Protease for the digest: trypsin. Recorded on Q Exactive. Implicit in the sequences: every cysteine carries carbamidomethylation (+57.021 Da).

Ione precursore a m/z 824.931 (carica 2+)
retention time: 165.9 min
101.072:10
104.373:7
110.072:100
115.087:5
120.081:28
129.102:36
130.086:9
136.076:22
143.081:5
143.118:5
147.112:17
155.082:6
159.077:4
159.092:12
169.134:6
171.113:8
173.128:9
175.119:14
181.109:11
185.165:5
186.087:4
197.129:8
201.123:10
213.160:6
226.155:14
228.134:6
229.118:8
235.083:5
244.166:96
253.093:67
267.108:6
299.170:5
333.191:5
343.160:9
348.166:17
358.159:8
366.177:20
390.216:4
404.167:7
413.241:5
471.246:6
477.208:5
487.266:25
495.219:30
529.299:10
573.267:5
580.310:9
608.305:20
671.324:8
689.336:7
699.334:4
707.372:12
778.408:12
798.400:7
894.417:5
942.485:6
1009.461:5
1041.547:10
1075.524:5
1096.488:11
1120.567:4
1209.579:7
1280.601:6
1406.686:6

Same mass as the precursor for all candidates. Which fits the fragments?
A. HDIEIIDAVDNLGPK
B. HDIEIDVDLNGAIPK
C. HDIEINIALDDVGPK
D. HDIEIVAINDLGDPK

HDIEIVAINDLGDPK, candidate D.

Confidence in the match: 0.99
Ions assigned: 110.072 [Imm-H], 244.166 [y2], 253.093 [b2], 129.102 [y1-H2O], 495.219 [b4], 366.177 [b3], 608.305 [b5], 147.112 [y1], 348.166 [b3-H2O], 226.155 [y2-H2O], 778.408 [b7], 707.372 [b6], 529.299 [y5], 1041.547 [y10], 201.123 [internal DI-CO], 580.310 [a5], 130.086 [y1-NH3], 343.160 [internal IND], 358.159 [internal DIE], 171.113 [internal VA], 229.118 [internal DI], 213.160 [internal IV], 942.485 [y9], 228.134 [internal IN], 471.246 [internal DIEI], 235.083 [b2-H2O], 477.208 [b4-H2O], 143.118 [internal VA-CO], 299.170 [internal AIN], 185.165 [internal IV-CO], 413.241 [internal EIVA], 1120.567 [b10]